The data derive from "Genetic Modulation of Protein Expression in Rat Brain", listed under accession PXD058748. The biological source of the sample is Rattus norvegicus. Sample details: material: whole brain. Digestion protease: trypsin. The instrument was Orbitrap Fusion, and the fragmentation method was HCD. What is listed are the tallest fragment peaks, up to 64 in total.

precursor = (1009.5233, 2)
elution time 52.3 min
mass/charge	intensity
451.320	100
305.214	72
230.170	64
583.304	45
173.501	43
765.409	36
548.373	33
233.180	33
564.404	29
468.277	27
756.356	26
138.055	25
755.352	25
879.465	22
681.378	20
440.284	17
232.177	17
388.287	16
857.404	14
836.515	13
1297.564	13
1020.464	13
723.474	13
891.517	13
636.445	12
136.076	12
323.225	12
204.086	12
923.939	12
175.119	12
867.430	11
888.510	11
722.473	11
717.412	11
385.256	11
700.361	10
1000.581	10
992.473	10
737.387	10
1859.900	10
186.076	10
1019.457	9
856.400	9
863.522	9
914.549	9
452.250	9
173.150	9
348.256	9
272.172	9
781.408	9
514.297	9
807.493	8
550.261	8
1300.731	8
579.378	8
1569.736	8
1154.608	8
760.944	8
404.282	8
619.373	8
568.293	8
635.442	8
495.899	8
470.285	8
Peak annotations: y1 +K[TMTpro] (451.320) | y2 +L (564.404) | y3 +A (635.442) | y4 +S (722.473) | y5 +N (836.515) | b1 +[TMTpro]-Y (468.277) | b2 +D (583.304) | b4 +GD (755.352) | b5 +T (856.400) | b6 +Y (1019.457) | a1 (440.284) | imm Y (136.076) | intact tag (305.214)
Possible identities:
#1 [TMTpro]-YDGDTYYNSALK[TMTpro] [0.99]
Formula: C79[13C]14H138N16[15N]4O29 | Precursor mass error: +1.5 ppm | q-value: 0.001 | Protein match: Ig-like domain-containing protein (A0ABK0LP92) | Position in protein: 53-64 | Order not fixed by the main ion series: G3-D4